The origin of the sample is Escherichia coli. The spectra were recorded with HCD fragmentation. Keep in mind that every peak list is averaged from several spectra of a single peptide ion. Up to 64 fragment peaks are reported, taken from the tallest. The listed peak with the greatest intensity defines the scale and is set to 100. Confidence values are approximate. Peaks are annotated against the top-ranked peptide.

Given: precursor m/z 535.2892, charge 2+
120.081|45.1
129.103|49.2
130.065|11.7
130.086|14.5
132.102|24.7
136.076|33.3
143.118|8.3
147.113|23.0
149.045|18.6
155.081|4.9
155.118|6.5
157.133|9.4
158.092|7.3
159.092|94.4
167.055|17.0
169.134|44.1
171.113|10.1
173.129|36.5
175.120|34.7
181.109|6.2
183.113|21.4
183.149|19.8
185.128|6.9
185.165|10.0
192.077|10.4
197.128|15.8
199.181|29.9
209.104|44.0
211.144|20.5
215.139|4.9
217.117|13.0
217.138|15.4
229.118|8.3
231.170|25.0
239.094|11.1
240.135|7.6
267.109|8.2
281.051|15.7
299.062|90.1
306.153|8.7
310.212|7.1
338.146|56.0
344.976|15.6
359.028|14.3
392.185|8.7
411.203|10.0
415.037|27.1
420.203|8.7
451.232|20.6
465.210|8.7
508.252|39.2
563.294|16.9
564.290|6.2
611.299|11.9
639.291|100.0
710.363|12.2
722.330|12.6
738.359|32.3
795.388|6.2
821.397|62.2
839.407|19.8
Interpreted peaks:
m/z 132.102: y(1)
m/z 181.109: a(2)
m/z 209.104: b(2)
m/z 231.170: y(2)
m/z 338.146: b(3)
m/z 411.203: b(8)-H2O++
m/z 420.203: b(8)++
m/z 451.232: b(4)
m/z 508.252: b(5)
m/z 611.299: a(6)
m/z 639.291: b(6)
m/z 710.363: a(7)
m/z 738.359: b(7)
m/z 821.397: b(8)-H2O
m/z 839.407: b(8)
Peptide call: AHELGMVTVL
Estimated confidence: confident
Taxon: Escherichia coli | Order not shown by the fragments: A1-H2